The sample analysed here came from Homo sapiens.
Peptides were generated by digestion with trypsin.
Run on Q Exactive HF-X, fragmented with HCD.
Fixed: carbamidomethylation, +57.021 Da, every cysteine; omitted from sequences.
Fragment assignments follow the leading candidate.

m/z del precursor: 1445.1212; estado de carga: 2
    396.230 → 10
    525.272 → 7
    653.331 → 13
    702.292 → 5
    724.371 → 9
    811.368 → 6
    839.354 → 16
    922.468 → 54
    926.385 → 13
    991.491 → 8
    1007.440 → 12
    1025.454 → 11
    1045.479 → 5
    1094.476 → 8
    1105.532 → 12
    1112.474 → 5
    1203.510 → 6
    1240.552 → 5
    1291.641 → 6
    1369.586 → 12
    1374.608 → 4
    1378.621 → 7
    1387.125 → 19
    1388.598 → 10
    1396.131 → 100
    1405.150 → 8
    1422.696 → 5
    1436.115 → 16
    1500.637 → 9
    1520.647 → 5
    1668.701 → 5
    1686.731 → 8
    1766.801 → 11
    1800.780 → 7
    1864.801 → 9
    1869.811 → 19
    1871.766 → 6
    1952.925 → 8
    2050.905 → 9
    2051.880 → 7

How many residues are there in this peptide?
Its length is 26 residues.

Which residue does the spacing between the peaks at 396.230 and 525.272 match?
For a gap of 129.042, the match is glutamate (E), with residue mass 129.043.

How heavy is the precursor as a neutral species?
2888.228 Da, found by subtracting 1.00728 from the m/z and multiplying the difference by 2.

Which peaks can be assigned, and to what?
396.23 y3, 525.27 y4, 653.33 y5, 724.37 y6, 922.47 y8, 1203.51 y10, 1520.65 y13, 1864.80 y16, 2050.91 y18, 1094.48 y19^2, 702.29 b7, 839.35 b8, 926.39 b9, 1025.45 b10, 1112.47 b11, 1240.55 b12, 1369.59 b13, 1500.64 b14, 1686.73 b16, 1800.78 b17, 991.49 y9-H3PO4, 1105.53 y10-H3PO4, 1291.64 y12-H3PO4, 1766.80 y16-H3PO4, 1952.93 y18-H3PO4, 1045.48 y19-H3PO4^2, 1007.44 b10-H2O, 1668.70 b16-H2O, 1869.81 b18-H3PO4, 1396.13 precursor-H3PO4^2, 1436.12 precursor-H2O^2

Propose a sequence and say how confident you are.
AETEEAAHSVSQEMSVNS[Phospho]PTAQESQR[Label:13C(6)], probability 99%